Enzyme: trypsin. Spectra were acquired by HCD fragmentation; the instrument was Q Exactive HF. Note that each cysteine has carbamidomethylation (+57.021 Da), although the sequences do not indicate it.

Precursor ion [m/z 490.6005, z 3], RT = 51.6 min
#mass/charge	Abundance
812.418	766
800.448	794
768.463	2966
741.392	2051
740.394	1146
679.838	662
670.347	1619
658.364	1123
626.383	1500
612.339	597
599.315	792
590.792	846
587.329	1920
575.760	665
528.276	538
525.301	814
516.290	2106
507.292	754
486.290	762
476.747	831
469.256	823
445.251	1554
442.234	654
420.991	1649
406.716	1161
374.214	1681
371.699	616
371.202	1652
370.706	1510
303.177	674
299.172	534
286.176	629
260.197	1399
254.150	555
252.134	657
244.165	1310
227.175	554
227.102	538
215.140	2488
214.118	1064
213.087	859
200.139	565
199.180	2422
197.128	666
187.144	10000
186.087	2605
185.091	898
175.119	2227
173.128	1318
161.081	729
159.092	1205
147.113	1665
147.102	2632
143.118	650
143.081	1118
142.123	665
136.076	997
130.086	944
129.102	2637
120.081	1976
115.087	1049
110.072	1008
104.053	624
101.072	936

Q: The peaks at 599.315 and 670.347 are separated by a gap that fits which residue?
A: Gap 71.032: alanine (A), residue mass 71.037.

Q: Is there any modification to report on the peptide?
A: None to report.

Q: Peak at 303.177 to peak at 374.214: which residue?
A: Observed difference: 71.037. Matching residue: alanine (A). Residue mass: 71.037.

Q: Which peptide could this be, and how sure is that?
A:
- KAAADAAAAAAAAAAGAR (very strong)

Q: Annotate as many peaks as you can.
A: 175.119: y1 | 516.290: y6 | 741.392: b9 | 587.329: y7 | 374.214: y4 | 371.202: b9^2 | 670.347: b8 | 445.251: y5 | 406.716: b10^2 | 658.364: y8 | 214.118: int(AAA) | 800.448: y10 | 599.315: b7 | 812.418: b10 | 303.177: y3 | 442.234: b11^2 | 200.139: b2 | 254.150: b3-NH3 | 528.276: b6

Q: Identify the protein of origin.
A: PAS domain-containing protein (CHLRE_10g429750v5, A0A2K3D9S2), residues 1686 to 1703.

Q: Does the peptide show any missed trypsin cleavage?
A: The sequence shows 1: after K1.

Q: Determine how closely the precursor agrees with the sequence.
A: theoretical_mz=490.5988; error=+3.4 ppm.